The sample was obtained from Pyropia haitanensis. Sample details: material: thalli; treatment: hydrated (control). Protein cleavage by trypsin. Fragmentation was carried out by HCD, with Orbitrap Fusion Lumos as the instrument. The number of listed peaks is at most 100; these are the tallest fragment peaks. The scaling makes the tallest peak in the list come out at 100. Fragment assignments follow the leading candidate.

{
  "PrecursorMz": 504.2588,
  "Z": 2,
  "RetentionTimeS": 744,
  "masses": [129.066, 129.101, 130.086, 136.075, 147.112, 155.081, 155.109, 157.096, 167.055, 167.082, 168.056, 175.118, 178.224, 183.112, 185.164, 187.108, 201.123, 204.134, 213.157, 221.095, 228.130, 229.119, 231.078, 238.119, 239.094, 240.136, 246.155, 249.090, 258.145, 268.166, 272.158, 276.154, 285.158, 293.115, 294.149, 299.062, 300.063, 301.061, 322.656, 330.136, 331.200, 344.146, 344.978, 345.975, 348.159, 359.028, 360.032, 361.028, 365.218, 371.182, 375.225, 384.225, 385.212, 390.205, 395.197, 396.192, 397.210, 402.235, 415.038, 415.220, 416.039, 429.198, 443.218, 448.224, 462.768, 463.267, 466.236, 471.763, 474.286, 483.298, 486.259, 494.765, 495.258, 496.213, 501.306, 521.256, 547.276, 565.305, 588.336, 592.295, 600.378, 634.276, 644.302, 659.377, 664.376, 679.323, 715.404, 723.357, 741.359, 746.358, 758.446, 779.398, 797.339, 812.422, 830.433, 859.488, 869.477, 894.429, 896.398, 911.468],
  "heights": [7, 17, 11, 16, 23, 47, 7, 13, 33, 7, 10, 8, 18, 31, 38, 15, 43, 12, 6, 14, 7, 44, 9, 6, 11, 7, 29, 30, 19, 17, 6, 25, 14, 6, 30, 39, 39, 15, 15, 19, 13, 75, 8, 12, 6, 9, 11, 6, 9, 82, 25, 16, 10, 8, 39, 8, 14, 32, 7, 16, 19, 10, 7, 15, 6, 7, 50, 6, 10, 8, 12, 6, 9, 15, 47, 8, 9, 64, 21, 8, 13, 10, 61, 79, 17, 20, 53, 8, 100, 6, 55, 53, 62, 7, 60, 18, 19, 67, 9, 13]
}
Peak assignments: 129.101 -> y1-18, 130.086 -> y1-17, 147.112 -> y1, 201.123 -> a2, 229.119 -> b2, 294.149 -> y2, 331.200 -> y3-64, 344.146 -> b3, 385.212 -> DVVA internal, 390.205 -> y7(2+), 395.197 -> y3, 402.235 -> y4-64, 415.220 -> a4, 429.198 -> DDVV internal, 443.218 -> b4, 448.224 -> y4-18, 466.236 -> y4, 495.258 -> precursor-18(2+), 501.306 -> y5-64, 565.305 -> y5, 600.378 -> y6-64, 664.376 -> y6, 715.404 -> y7-64, 779.398 -> y7, 830.433 -> y8-64, 894.429 -> y8
Proposed peptides:
* IDDVVATM[Oxidation]K - 99%
Formula: C42H74N10O16S | Theoretical neutral mass: 1006.5005 Da | From protein: Uncharacterized protein (I4F81_004241, A0ACC3BUM6) | Observed mass: 1006.503 Da | Stretches of unproven order: none
Looks chimeric with: M[Oxidation]TVANVVEK, 2+, precursor 503.77. Ions: 249.090 -> b2, 348.159 -> b3, 375.225 -> y3, 588.336 -> y5, 659.377 -> y6, 758.446 -> y7, 859.488 -> y8